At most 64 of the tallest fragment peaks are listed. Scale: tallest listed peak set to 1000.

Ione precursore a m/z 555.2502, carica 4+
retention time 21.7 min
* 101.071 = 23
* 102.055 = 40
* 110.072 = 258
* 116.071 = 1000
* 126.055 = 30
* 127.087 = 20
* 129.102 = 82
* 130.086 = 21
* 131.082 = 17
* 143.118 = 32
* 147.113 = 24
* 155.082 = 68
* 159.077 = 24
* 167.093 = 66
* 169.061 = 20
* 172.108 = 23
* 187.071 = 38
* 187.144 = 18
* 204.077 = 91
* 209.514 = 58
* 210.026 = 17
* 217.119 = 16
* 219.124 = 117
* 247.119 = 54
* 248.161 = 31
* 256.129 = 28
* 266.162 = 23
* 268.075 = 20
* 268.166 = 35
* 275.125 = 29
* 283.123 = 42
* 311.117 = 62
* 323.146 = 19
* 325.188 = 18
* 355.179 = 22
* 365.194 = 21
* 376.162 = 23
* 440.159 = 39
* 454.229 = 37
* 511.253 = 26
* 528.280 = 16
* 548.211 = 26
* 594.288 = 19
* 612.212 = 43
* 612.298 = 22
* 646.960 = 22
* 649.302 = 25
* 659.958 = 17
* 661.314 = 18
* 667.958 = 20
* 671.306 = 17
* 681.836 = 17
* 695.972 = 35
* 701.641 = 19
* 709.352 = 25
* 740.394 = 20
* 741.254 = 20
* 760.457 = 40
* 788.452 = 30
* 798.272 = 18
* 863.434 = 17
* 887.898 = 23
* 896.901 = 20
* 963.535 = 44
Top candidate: [Delta:H(2)C(2)]-M[Oxidation]HEGDEGPGHHHKPGLGEGTP
Estimated probability: 30%
Also possible: [Delta:H(2)C(2)]-MH[Oxidation]EGDEGPGHHHKPGLGEGTP - 10%
The doubt is over which residue is modified.
Ions assigned, assuming the first: y1+ at 116.07 | Imm-H at 110.07 | int GP at 155.08 | b2+ at 311.12 | b2-CH4SO+ at 247.12 | b5+ at 612.21 | a2+ at 283.12 | Imm-E at 102.06 | b3+ at 440.16 | int EG at 187.07 | int PGLGE at 454.23 | int PGL at 268.17 | int HH at 275.13 | y3-H2O+ at 256.13 | b5-CH4SO+ at 548.21 | int PGLGEG at 511.25 | y8-H2O+ at 709.35 | int GT at 159.08 | int HK at 266.16 | b3-CH4SO+ at 376.16 | y7-H2O+ at 612.30 | b6+ at 741.25 | int EG-H2O at 169.06 | int GP-CO at 127.09 | b19+++ at 667.96 | b20+++ at 701.64 | b7+ at 798.27 | int PGLG at 325.19 | int GT-CO at 131.08 | y2+ at 217.12

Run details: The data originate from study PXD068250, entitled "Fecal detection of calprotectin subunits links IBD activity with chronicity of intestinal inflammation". The specimen is from Homo sapiens. Protein digestion was performed with trypsin. Fragmentation: HCD; instrument: Orbitrap Eclipse.